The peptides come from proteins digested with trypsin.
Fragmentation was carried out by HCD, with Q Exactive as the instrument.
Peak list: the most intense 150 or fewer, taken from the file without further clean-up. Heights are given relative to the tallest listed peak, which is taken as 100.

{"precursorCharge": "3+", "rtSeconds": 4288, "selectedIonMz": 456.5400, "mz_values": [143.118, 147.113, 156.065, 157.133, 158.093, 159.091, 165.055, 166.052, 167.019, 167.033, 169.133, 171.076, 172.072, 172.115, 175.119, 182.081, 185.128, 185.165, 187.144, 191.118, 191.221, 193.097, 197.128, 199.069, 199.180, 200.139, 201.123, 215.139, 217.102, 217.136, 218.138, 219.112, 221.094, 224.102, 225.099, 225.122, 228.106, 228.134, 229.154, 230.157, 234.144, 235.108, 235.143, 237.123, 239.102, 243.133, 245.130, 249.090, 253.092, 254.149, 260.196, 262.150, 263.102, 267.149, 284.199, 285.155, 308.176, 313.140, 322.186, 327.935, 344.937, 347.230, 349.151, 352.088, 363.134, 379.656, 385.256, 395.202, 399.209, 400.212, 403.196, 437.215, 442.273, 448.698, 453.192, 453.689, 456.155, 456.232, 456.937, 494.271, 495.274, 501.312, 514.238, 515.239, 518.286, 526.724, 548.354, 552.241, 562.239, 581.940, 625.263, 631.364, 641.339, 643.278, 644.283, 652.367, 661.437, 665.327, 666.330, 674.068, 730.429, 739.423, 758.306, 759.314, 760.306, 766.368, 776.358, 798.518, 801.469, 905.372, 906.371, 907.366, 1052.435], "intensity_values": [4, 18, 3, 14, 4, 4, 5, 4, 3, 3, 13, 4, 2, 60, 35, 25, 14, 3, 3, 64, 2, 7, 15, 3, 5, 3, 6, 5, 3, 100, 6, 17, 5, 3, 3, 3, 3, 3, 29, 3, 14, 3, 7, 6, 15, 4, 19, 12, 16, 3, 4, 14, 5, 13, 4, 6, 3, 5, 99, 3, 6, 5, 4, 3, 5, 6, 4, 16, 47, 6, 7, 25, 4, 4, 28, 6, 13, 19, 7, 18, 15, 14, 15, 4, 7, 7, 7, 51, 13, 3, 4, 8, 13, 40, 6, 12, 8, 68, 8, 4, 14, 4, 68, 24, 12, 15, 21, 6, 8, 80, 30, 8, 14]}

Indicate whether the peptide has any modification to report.
Negative.

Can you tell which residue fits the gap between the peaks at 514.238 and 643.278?
The gap is 129.040, which matches glutamate (E), residue mass 129.043.

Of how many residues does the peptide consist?
11 residues in total.

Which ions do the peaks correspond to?
175.119 y1
262.150 y2
399.209 y3
514.238 y4
643.278 y5
758.306 y6
379.656 y6^2
905.372 y7
453.192 y7^2
1052.435 y8
526.724 y8^2
562.239 y9^2
245.130 b2
158.093 y1-NH3
625.263 y5-H2O
313.140 y5-H2O^2
217.136 a2
218.138 a2 iso1
400.212 y3 iso1
453.689 y7^2 iso1
515.239 y4 iso1
644.283 y5 iso1
759.314 y6 iso1
906.371 y7 iso1

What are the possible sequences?
MIAFFDEDHSR
Conf.: 0.99

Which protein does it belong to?
Centrosomal protein 170 (Cep170, A0A0G2K315), residues 428 to 438 (shared; other genes: 1).

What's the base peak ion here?
The peak at m/z 217.136 comes from a2, that is, the first 2 residues (MI), charge 1+, minus CO.

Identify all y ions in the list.
y1, y2, y3, y4, y5, y6, y7, y8 and y9.